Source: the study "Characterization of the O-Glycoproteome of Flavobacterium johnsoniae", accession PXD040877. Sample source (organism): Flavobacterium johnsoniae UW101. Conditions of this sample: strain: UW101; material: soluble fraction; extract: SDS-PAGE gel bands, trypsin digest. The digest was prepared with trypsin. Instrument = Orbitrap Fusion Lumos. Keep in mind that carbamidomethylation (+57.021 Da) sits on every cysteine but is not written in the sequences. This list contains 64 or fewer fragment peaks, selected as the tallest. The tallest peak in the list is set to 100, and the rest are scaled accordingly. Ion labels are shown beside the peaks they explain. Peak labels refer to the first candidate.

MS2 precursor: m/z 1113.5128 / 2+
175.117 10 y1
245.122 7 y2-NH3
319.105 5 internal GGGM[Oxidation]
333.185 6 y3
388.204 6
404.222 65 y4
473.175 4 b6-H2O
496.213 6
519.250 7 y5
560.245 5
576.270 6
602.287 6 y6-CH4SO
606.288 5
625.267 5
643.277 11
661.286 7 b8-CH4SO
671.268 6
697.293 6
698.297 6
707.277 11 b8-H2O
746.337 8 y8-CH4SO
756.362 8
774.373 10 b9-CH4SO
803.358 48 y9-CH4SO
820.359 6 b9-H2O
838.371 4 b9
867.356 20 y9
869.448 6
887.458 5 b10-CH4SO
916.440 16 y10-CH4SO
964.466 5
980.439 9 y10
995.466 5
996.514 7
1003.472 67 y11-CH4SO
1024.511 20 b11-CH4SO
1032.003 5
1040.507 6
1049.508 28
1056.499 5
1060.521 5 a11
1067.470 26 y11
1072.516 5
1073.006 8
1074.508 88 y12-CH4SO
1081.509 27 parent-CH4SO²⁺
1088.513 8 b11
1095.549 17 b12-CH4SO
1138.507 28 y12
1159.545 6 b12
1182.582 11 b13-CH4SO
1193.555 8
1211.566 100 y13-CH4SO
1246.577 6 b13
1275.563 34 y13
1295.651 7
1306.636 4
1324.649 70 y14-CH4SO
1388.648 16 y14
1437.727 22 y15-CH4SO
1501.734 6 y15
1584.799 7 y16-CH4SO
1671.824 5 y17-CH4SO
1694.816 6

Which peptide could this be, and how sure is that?
ATGGGM[Oxidation]SFILHASIGGSM[Oxidation]DAASR (99%)